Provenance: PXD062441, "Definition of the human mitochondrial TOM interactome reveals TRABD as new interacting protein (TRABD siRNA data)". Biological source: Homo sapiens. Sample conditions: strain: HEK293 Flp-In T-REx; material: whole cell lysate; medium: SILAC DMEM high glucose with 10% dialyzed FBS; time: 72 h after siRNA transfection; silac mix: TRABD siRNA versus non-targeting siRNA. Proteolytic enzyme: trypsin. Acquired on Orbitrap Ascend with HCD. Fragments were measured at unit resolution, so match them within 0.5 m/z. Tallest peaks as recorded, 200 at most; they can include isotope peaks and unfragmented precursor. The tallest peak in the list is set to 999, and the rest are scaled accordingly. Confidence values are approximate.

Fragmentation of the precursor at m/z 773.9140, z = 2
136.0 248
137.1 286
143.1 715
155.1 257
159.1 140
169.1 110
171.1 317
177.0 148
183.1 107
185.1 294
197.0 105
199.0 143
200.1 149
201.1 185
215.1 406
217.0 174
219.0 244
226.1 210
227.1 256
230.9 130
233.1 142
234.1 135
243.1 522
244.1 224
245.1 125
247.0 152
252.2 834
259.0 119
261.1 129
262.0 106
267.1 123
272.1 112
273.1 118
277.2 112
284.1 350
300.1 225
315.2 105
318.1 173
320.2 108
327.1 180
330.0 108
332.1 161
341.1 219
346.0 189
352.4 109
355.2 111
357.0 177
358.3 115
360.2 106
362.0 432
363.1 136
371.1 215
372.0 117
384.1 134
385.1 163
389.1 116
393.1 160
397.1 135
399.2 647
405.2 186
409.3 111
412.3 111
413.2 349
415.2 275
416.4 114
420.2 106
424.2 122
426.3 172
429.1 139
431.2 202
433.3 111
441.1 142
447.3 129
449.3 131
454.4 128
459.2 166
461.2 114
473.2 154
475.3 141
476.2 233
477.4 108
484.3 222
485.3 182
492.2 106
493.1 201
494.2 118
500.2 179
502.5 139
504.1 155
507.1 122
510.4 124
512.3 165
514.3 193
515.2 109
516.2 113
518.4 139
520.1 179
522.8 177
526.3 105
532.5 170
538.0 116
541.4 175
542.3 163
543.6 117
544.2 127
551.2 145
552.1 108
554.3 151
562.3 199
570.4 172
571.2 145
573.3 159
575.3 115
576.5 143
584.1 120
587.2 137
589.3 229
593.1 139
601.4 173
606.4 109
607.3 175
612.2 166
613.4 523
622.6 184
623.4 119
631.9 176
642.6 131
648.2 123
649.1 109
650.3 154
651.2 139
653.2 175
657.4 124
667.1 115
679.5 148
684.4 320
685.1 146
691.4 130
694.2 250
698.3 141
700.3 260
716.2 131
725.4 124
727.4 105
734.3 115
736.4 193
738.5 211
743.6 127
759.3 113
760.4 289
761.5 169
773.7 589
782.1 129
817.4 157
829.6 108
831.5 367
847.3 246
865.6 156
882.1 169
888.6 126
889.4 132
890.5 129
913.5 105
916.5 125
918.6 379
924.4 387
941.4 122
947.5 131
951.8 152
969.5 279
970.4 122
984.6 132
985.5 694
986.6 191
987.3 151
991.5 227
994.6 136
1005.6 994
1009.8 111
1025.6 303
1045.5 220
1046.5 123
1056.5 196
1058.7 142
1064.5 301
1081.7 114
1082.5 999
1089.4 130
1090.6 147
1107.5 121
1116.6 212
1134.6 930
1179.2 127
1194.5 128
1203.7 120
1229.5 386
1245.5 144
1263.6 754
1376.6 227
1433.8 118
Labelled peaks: 1005.6 = y9 | 1134.6 = y10 | 252.2 = y2 | 1263.6 = y11 | 143.1 = a2 | 399.2 = y3 | 613.4 = y5 | 918.6 = y8 | 831.5 = y7 | 284.1 = b3 | 413.2 = b4 | 684.4 = y6 | 171.1 = b2 | 137.1 = y1-H2O | 155.1 = y1 | 1376.6 = y12 | 514.3 = a5 | 601.4 = a6 | 512.3 = y4 | 542.3 = b5 | 698.3 = b7-H2O
Best hit: GLLEESSFATLFPK[Label:13C(6)15N(2)] (prob. 99%)
Modifications: a heavy SILAC label on K14
Formula: C66[13C]6H111N13[15N]2O22
Error: -2.3 ppm
Backbone bonds with an ion: 12 of 13
Protein's organism: Homo sapiens
Observed mass: 1545.813 Da
Order not fixed by the main ion series: G1-L2